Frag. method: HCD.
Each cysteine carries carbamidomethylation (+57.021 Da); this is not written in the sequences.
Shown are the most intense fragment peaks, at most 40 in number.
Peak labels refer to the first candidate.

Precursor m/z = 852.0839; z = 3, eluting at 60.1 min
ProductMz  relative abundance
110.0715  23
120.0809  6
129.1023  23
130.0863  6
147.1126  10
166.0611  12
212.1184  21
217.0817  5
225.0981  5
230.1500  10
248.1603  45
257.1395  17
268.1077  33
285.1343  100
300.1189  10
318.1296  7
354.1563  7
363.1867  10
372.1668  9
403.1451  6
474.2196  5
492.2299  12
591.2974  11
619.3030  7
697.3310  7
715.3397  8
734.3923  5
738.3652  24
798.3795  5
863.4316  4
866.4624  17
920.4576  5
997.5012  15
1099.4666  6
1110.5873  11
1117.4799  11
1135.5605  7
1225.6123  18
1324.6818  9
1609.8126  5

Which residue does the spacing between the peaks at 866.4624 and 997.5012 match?
For a gap of 131.0388, the match is methionine (M), with residue mass 131.0405.

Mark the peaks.
110.07: imm(H); 120.08: imm(F); 217.08: y2-H2O; 225.10: int(HS); 257.14: a2; 285.13: b2; 300.12: int(SET-H2O); 318.13: int(SET); 354.16: b3-H2O; 372.17: b3; 403.15: int(TEGD); 697.33: b6-H2O; 715.34: b6; 738.37: y6; 798.38: b7-H2O; 866.46: y7; 920.46: y16++; 997.50: y8; 1099.47: b10-H2O; 1110.59: y9; 1117.48: b10; 1135.56: y20++; 1225.61: y10; 1324.68: y11; 1609.81: y14

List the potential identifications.
FHSETLTEGDLVDLMKKFVEDT
How sure: high, 99%

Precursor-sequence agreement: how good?
Against the calculated m/z of 852.0842, the error is -0.4 ppm.

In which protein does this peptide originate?
Carbonyl reductase [NADPH] 3 (CBR3, O75828), residues 158 to 179.